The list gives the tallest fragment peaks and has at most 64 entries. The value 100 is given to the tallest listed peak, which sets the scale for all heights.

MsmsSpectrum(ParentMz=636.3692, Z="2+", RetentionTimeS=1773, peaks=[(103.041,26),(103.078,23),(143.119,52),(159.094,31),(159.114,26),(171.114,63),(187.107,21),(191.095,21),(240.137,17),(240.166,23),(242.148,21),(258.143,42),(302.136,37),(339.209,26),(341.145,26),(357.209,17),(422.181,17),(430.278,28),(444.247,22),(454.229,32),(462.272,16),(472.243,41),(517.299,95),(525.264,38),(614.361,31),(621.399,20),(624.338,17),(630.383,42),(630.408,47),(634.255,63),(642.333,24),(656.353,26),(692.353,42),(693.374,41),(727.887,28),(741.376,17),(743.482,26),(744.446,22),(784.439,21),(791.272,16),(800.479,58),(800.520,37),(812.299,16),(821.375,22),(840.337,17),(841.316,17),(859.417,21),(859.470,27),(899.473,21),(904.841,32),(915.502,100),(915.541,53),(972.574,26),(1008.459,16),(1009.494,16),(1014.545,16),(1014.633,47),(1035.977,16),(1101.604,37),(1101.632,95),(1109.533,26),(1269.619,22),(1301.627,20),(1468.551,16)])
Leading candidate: AVSVDGLISVGVR
Confidence in the match: 99%
Also possible: none in contention
Modifications: none
Molecular formula: C55H98N16O18
Theoretical neutral mass: 1270.7245 Da
Precursor mass error: -0.5 ppm
Share of listed intensity explained: 41%
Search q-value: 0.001
Neutral mass: 1270.724 Da
Identified fragments: y5 = 517.299, y11 = 1101.632, b2 = 171.114, y8 = 800.479, y9 = 915.541, a2 = 143.119, y10 = 1014.633, y6 = 630.383, b3 = 258.143, b5 = 472.243, internal SVD = 302.136, b5-H2O = 454.229, y4 = 430.278, b4-H2O = 339.209, y7 = 743.482, b7 = 642.333, a5 = 444.247, b3-H2O = 240.137, b7-H2O = 624.338, b4 = 357.209

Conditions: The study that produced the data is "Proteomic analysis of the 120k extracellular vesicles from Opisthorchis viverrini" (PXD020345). Source species: Opisthorchis viverrini. Experimental condition: material: 120k extracellular vesicles from adult worm excretory/secretory products; medium: RPMI 1640 with 1% glucose; extract: intravesicular cargo proteins (sonication release); fraction: gel slice 5. Cleavage enzyme: trypsin. Acquisition instrument: TripleTOF 6600.